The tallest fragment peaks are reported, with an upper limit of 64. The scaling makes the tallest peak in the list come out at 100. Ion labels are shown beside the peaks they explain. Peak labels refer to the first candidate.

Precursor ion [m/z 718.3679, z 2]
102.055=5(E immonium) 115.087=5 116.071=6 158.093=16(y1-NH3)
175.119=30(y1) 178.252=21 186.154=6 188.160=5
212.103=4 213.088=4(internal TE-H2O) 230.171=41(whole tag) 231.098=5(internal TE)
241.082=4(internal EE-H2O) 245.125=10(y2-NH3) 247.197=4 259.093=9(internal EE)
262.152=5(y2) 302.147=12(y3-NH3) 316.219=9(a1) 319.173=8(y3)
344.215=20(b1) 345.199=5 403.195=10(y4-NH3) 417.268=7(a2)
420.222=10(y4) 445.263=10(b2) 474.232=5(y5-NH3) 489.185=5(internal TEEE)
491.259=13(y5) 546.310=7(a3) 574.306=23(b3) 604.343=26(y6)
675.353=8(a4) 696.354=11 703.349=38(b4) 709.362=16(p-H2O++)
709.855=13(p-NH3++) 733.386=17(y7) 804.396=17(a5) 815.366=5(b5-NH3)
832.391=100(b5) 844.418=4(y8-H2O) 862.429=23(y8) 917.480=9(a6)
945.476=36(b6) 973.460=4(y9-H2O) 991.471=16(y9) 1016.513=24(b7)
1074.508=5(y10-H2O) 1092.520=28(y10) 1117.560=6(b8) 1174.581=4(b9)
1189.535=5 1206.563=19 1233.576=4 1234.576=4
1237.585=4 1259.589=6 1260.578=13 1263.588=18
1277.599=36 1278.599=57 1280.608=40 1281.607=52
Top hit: (+229.16)-NTEEEIATGSR
Match probability: 99%
Alternatives: none in contention
Mods: a TMT 6/10/11-plex tag on the N-terminus | Calculated mass: 1434.7153 Da | Explained intensity: 67% | Bond coverage: 10 of 10 | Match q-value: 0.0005 | Source protein: cysteine desulfurase (Dhaf_3910, B8FSD7) | Measured neutral mass: 1434.721 Da | Specificity: one end was not made by the enzyme | Order not fixed by the main ion series: none

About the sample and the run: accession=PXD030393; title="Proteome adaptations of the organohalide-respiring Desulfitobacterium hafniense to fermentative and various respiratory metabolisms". This one is from Desulfitobacterium hafniense DCB-2. The sample: strain: DCB-2; material: cells; extract: OFF-Gel peptide fraction; fraction: 01. Proteins were proteolysed with trypsin. Fragmentation by HCD; spectra measured on Orbitrap Fusion Lumos.